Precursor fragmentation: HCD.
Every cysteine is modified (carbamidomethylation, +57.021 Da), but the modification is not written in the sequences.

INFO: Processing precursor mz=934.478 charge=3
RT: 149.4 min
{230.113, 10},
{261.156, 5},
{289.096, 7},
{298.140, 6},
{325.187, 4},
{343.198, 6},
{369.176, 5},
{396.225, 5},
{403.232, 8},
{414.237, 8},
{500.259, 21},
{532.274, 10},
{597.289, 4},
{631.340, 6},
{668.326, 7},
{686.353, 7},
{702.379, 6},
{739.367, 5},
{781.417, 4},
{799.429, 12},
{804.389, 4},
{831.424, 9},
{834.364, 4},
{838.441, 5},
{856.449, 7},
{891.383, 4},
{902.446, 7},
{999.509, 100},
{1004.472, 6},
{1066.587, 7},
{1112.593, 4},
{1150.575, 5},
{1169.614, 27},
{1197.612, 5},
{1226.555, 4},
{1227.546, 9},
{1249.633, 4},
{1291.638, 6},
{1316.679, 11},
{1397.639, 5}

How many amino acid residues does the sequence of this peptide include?
28 residues in total.

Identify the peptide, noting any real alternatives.
SAALASGQLGPLMCQFGLPAEAVEAANK - 99%

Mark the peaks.
b3+ 230.11
y2+ 261.16
internal CQ 289.10
internal PAE 298.14
b4-H2O+ 325.19
b4+ 343.20
internal PAEA 369.18
b5-H2O+ 396.23
y4+ 403.23
b5+ 414.24
y10++ 500.26
y5+ 532.27
internal PAEAVE 597.29
y6+ 631.34
b8-H2O+ 668.33
b8+ 686.35
y7+ 702.38
b9-H2O+ 781.42
b9+ 799.43
y8+ 831.42
b10-H2O+ 838.44
b10+ 856.45
y9+ 902.45
y10+ 999.51
b12+ 1066.59
y11+ 1112.59
y12+ 1169.61
b13+ 1197.61
y13+ 1316.68

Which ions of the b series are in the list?
b3, b4, b5, b8, b9, b10, b12 and b13.

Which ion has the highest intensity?
The m/z 999.509 peak is y10+, meaning the last 10 residues (PAEAVEAANK), charge 1+.

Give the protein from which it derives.
Proteasomal ubiquitin receptor ADRM1 (ADRM1, Q16186), residues 344 to 371.